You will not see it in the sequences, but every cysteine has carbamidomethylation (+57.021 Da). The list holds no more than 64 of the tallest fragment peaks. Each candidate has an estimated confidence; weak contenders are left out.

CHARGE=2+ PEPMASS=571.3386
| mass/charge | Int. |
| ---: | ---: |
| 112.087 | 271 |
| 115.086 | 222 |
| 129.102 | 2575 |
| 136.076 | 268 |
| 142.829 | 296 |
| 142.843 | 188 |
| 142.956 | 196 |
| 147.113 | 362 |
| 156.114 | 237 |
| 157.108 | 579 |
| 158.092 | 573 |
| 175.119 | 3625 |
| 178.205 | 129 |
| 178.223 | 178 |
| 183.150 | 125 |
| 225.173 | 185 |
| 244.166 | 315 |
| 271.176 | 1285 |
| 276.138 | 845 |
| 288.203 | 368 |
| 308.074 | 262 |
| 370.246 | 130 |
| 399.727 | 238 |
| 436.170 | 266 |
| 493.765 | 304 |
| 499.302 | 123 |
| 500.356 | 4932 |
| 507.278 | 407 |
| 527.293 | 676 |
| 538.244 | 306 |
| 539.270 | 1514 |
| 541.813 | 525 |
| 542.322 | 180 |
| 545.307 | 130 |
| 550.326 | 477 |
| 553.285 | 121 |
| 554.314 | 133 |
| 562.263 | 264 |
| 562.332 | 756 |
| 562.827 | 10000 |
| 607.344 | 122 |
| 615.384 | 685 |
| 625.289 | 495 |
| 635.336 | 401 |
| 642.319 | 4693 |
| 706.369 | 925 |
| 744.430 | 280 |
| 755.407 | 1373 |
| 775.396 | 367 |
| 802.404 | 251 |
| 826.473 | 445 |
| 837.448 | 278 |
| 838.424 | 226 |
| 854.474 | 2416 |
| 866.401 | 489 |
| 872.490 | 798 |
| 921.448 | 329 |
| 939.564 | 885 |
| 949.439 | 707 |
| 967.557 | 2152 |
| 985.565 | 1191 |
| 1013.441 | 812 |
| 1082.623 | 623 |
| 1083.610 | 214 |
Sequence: RLQEDLVLR
Probability correct: 99%
Modifications: none | Elemental formula: C49H88N16O15 | Theoretical neutral mass: 1140.6615 Da | Error: +1.0 ppm | Explained intensity: 70% | Backbone bonds with an ion: 8 of 8 | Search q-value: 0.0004 | Neutral mass: 1140.663 Da
Peaks accounted for: Imm-R-NH3 (112.09); y1-H2O (157.11); y1-NH3 (158.09); y1 (175.12); y2-NH3 (271.18); y2 (288.20); a4 (499.30); y4 (500.36); b4 (527.29); p-H2O++ (562.33); p-NH3++ (562.83); y5 (615.38); b5-NH3 (625.29); b5 (642.32); y6 (744.43); b6 (755.41); a7 (826.47); b7-NH3 (837.45); b7 (854.47); y7 (872.49); a8 (939.56); b8 (967.56); y8 (985.57)

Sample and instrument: Conditions of this sample: run type: standard; material: synthetic tryptic peptide pool. Tandem mass spectra were obtained on Orbitrap Fusion ETD by means of HCD fragmentation. The peptides are synthetic standards.